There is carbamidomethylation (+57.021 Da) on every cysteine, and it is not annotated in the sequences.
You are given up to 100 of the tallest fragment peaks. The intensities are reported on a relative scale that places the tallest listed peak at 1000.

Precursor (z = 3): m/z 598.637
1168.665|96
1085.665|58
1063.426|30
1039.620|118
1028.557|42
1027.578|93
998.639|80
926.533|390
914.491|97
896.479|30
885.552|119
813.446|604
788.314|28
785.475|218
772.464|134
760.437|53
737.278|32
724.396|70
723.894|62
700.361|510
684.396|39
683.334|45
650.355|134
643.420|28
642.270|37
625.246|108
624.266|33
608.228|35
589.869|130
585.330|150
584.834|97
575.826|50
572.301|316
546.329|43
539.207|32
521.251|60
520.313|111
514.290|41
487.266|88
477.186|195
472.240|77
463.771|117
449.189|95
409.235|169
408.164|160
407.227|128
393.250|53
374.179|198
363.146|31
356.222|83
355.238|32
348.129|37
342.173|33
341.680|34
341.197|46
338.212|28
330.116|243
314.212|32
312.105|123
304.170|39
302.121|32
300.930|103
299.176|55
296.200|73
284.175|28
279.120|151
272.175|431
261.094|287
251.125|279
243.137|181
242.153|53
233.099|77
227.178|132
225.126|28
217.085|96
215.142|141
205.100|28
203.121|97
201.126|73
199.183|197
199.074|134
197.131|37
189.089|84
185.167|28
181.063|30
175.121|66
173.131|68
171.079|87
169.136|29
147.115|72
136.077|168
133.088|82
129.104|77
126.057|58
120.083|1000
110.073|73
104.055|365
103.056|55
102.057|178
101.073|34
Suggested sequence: ESMFMEIIIQYHPR, probability 99%
Calculated mass: 1792.8640 Da
Intensity explained: 72%
Backbone bonds with an ion: 12 of 13
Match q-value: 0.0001
Neutral mass: 1792.889 Da
Stretches of unproven order: E1-S2
Fragment ions:
immonium Q 101.073
a(1) 102.057
immonium M 104.055
immonium H 110.073
immonium F 120.083
immonium Y 136.077
y(1) 175.121
a(2) 189.089
b(2)-H2O 199.074
internal-II-CO 199.183
internal-EI-CO 215.142
b(2) 217.085
internal-EI-H2O 225.126
internal-II 227.178
internal-ME-CO 233.099
internal-IQ 242.153
internal-EI 243.137
internal-MF-CO 251.125
internal-ME 261.094
y(2) 272.175
internal-MF 279.120
b(3)-H2O 330.116
internal-EII-H2O 338.212
y(5)-NH3 2+ 342.173
b(3) 348.129
internal-IIQ 355.238
internal-EII 356.222
internal-MEI 374.179
y(6) 2+ 407.227
internal-FME 408.164
y(3) 409.235
y(7) 2+ 463.771
b(4)-H2O 477.186
internal-MEII 487.266
y(8) 2+ 520.313
internal-FMEI 521.251
internal-MFME 539.207
y(4) 572.301
y(9)-H2O 2+ 575.826
y(9) 2+ 584.834
b(5)-H2O 608.228
y(10) 2+ 650.355
y(5)-NH3 683.334
y(5) 700.361
y(11) 2+ 723.894
y(11) 2+ 13C 724.396
b(6)-H2O 737.278
y(6) 813.446
y(7) 926.533
y(8) 1039.620
y(9) 1168.665

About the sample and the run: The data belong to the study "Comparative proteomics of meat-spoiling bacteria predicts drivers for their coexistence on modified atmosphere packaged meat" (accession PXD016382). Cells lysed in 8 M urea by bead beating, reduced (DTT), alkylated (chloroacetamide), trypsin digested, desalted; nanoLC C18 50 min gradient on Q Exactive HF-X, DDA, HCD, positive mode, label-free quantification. The sample: material: bacterial cells; medium: meat simulation medium; time: exponential growth phase. Digestion: trypsin. These are HCD spectra acquired on Q Exactive HF-X.